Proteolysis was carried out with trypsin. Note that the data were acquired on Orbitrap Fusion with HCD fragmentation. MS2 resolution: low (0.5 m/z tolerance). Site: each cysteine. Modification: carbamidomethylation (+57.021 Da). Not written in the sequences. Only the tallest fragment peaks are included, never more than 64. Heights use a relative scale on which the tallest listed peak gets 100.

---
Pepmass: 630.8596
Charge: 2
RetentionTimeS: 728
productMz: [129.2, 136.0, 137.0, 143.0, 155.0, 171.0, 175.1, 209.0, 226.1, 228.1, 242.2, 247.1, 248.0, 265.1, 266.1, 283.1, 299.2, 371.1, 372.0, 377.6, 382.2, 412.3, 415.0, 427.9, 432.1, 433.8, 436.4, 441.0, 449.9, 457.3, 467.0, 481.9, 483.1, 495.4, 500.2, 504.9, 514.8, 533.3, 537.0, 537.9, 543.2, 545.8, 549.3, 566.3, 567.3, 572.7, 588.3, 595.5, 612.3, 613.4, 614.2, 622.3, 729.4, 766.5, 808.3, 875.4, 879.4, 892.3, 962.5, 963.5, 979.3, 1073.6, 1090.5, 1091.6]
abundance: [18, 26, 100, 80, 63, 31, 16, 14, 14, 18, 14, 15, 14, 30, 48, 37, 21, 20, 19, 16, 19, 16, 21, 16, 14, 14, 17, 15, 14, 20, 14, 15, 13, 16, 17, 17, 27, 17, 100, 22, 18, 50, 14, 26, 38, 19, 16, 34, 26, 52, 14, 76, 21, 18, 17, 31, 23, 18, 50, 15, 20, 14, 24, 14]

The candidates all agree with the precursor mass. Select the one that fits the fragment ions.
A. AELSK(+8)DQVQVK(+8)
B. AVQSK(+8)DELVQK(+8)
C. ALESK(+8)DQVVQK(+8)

The answer is B, AVQSK(+8)DELVQK(+8). Ion matches (b and y): 5 for A, 14 for B and 6 for C.

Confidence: secure
Fragment annotation: [(137.0, "y1-H2O"), (143.0, "a2"), (155.0, "y1"), (171.0, "b2"), (265.1, "y2-H2O"), (266.1, "y2-NH3"), (283.1, "y2"), (299.2, "b3"), (382.2, "y3"), (481.9, "y8++"), (545.8, "y9++"), (595.5, "y10++"), (875.4, "y7"), (879.4, "b8"), (962.5, "y8"), (963.5, "y8 13C"), (1090.5, "y9"), (1091.6, "y9 13C")]